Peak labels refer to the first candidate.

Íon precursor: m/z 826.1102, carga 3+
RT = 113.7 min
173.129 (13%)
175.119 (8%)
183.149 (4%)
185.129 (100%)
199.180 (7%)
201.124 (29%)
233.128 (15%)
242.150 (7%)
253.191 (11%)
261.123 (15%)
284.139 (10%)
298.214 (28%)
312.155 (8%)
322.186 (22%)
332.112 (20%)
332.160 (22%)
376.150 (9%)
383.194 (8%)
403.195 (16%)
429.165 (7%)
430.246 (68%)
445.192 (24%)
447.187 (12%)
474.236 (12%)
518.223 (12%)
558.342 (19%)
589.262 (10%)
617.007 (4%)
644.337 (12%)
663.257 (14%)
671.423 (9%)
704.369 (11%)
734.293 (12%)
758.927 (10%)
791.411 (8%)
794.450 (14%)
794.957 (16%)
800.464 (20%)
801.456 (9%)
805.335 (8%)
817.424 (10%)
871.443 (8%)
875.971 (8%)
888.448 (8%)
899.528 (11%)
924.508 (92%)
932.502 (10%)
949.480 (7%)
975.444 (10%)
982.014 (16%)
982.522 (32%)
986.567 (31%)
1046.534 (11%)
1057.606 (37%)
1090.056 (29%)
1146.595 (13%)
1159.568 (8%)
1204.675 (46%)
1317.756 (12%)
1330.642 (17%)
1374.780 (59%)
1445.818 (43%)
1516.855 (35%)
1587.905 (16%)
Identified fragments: b2 at 185.129 | y17++ at 924.508 | y3 at 430.246 | y12 at 1374.780 | y10 at 1204.675 | y13 at 1445.818 | y9 at 1057.606 | y14 at 1516.855 | y18++ M+1 at 982.522 | y8 at 986.567 | internal LS at 201.124 | y20++ at 1090.056 | b3 at 298.214 | internal LSED at 445.192 | internal PYA at 332.160 | internal SED at 332.112 | y6 at 800.464 | y4 at 558.342 | y15 at 1587.905 | y18++ at 982.014 | internal PYAA at 403.195 | y15++ M+1 at 794.957 | internal PY-CO at 233.128 | internal PY at 261.123 | y15++ at 794.450 | y21++ at 1146.595 | internal LS-CO at 173.129 | internal DPYA at 447.187 | internal PYAAA at 474.236 | y11 at 1317.756 | y19++ at 1046.534 | y7 at 899.528 | internal PW at 284.139 | y14++ at 758.927 | y5 at 671.423 | internal DPY at 376.150 | b12 at 1159.568 | y16++ at 875.971 | internal AGL at 242.150 | internal SEDP at 429.165
Sequences that fit:
1) ALLSEDPYAAAGLFASVELKPWK: 0.99
Mods: none
Elemental formula: C117H178N26O33
Calculated mass: 2475.3050 Da
Intensity explained: 80%
Stretches of unproven order: A1-L2, P21-K23

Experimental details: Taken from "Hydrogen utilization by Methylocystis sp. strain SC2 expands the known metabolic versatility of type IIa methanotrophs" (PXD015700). The sample under study is from Methylocystis hydrogenophila. Conditions of this sample: strain: SC2; material: cells. The enzyme used for digestion was trypsin. What were the spectra measured on? Q Exactive.